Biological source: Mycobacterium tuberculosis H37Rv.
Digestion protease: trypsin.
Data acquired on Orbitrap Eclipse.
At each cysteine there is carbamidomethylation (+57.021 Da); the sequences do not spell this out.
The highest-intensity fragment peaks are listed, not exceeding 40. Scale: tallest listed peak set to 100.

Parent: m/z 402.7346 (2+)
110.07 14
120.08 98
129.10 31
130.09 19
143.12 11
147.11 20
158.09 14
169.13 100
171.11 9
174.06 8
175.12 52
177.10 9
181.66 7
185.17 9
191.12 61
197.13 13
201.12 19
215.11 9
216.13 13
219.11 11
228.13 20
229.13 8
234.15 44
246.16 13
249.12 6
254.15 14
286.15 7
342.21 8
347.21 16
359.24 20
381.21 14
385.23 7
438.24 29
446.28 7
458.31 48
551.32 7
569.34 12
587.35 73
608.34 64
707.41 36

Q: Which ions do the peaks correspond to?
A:
- y1+ +K, 147.11
- y2+ +S, 234.15
- y3+ +F, 381.21
- y4+ +G, 438.24
- y5+ +L, 551.32
- y6+ +G, 608.34
- y7+ +V, 707.41
- b2+ +PV, 197.13
- b3+ +G, 254.15
- y1-H2O+, 129.10
- y1-NH3+, 130.09
- y2-H2O+, 216.13
- a2+, 169.13
- int GL-CO, 143.12
- int GL, 171.11
- int GLG, 228.13
- imm F, 120.08

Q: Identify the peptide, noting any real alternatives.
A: PVGLGFSK [very high, 99%]

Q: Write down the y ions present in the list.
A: y1, y2, y3, y4, y5, y6 and y7.

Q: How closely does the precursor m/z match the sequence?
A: The calculated m/z comes out at 402.7343, for an error of +0.6 ppm.